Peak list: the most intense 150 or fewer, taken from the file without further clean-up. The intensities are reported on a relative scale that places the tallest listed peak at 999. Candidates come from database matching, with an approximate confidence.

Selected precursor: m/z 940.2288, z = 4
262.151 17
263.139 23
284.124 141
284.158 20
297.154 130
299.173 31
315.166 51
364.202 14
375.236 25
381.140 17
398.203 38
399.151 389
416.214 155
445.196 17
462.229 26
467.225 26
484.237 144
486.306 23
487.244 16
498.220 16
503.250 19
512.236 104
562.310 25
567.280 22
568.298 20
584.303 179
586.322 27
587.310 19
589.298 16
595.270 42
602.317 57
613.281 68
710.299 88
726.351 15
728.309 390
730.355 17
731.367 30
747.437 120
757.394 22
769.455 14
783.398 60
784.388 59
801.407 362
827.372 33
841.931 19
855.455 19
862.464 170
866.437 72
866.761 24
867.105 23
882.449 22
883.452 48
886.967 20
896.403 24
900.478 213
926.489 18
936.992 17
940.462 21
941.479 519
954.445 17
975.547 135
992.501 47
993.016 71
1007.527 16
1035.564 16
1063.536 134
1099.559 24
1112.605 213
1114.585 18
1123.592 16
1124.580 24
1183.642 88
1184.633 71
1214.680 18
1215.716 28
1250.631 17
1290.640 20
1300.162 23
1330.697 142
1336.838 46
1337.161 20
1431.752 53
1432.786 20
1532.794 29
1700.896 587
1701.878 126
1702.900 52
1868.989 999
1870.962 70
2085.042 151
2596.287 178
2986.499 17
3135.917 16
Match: [Carbamidomethyl]-GSITSVQAVYVPADDLTDPAPATTFAHLDATTVLSR [70%]; alternatively something unlisted [30%]
Assigned peaks: 1868.989 is y18; 1700.896 is y16; 399.151 is internal-PADD; 801.407 is b8; 1112.605 is y10; 900.478 is b9; 584.303 is b6-18; 2596.287 is y25; 862.464 is y8; 416.214 is b4; 2085.042 is y20; 1330.697 is b13; 284.124 is internal-PAD; 975.547 is y9; 1063.536 is b10; 297.154 is b3-18; 747.437 is y7; 512.236 is internal-PADDL; 1183.642 is y11; 613.281 is internal-PADDLT; 783.398 is b8-18; 784.388 is b8-17; 602.317 is b6; 1431.752 is y13; 315.166 is b3; 883.452 is b9-17; 992.501 is y19^2; 398.203 is b4-18; 299.173 is internal-VQA; 1532.794 is y14; 375.236 is y3; 263.139 is internal-VY; 503.250 is b5; 926.489 is y18-17^2; 262.151 is y2; 445.196 is internal-DDLT; 589.298 is internal-PATTFA

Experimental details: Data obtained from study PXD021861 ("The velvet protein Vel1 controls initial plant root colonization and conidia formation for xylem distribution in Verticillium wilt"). Sampled organism(s): Verticillium dahliae JR2. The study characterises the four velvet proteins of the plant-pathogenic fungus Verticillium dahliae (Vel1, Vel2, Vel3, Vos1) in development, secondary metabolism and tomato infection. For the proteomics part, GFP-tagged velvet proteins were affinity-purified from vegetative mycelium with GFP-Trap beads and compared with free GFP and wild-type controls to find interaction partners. Mycelium grown 72 h in potato dextrose medium; lysate GFP-Trap pull-down, glycine elution, chloroform-methanol precipitation, RapiGest, trypsin digestion, StageTip cleanup; nanoLC on PepMap C18 50 cm column, Q Exactive HF, HCD, label-free quantification. Recorded for this sample: strain: JR2; material: mycelium; medium: potato dextrose medium; time: 72 h growth; extract: GFP-Trap affinity pull-down. Peptides were produced with trypsin as the protease. Spectrometer: Q Exactive HF. The peak lists were processed by MaxQuant, which moves fragments of known charge to their 1+ m/z.